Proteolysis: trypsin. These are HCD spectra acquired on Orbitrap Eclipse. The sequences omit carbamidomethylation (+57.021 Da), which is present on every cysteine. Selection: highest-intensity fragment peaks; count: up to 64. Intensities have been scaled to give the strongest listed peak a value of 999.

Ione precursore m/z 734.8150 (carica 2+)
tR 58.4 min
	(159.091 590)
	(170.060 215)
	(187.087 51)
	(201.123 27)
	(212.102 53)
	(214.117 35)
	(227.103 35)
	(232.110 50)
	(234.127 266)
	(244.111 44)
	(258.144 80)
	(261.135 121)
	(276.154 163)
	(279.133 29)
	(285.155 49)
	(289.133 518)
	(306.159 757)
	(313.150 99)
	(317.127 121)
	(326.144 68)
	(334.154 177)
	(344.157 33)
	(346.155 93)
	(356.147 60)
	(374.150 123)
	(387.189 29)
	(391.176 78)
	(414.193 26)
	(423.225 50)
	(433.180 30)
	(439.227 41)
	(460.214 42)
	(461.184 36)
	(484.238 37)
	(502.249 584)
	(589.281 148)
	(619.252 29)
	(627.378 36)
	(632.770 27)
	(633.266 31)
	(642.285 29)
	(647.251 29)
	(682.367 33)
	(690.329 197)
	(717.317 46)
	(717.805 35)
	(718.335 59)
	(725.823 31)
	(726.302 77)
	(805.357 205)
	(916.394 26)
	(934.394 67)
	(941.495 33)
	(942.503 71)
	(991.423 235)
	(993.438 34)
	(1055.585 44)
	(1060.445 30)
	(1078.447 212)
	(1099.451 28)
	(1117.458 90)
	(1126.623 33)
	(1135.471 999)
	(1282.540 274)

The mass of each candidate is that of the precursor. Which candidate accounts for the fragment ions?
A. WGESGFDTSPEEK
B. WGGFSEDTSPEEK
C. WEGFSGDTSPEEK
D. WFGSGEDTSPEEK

D: WFGSGEDTSPEEK.

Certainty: 0.99
Fragment annotation: imm. W at 159.091 | int PE at 227.103 | y2-18 at 258.144 | y2 at 276.154 | a2 at 306.159 | b2 at 334.154 | int PEE at 356.147 | y3-18 at 387.189 | b3 at 391.176 | y4-18 at 484.238 | y4 at 502.249 | y5 at 589.281 | y12-18^2 at 632.770 | y12-17^2 at 633.266 | y6 at 690.329 | precursor-17^2 at 726.302 | y7 at 805.357 | y8-18 at 916.394 | y8 at 934.394 | y9 at 991.423 | y10-18 at 1060.445 | y10 at 1078.447 | y11-18 at 1117.458 | y11 at 1135.471 | y12 at 1282.540